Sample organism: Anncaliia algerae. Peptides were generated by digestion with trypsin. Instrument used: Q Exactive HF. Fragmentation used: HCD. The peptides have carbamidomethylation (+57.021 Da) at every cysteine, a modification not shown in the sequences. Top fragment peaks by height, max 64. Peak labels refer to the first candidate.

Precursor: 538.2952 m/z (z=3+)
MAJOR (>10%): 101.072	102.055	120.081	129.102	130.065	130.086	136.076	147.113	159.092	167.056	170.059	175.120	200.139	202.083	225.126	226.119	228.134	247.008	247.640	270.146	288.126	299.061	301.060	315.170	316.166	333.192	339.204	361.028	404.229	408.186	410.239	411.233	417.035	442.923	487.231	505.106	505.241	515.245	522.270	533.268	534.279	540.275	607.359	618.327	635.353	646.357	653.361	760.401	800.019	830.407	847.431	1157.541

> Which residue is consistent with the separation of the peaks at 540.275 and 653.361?
The residue matching the gap of 113.086 is leucine or isoleucine (L/I), residue mass 113.084.

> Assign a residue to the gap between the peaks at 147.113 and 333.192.
The gap comes to 186.079. The residue that fits is tryptophan (W), residue mass 186.079.

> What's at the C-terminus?
It is lysine (K).

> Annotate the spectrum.
147.113 y1 +K; 333.192 y2 +W; 404.229 y3 +A; 533.268 y4 +E; 646.357 y5 +I; 760.401 y6 +N; 847.431 y7 +S; 315.170 b3 +EGK; 540.275 b5 +PQ; 653.361 b6 +L; 129.102 y1-H2O; 130.086 y1-NH3; 316.166 y2-NH3; 830.407 y7-NH3; 522.270 b5-H2O; 635.353 b6-H2O; 102.055 a1; 200.139 int NI-CO; 202.083 int SN; 226.119 int PQ; 228.134 int NI; 339.204 int PQL; 411.233 int GKPQ; 101.072 imm Q; 159.092 imm W

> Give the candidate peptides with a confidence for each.
EGKPQLLSNIEAWK - 99%

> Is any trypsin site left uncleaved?
Missed cleavages: none.

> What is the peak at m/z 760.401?
m/z 760.401 is assigned as y6, that is, the last 6 residues (NIEAWK), charge 1+.

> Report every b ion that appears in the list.
b3, b5 and b6.

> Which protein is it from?
CCT-eta (H312_02070, A0A059F060), residues 12 to 25.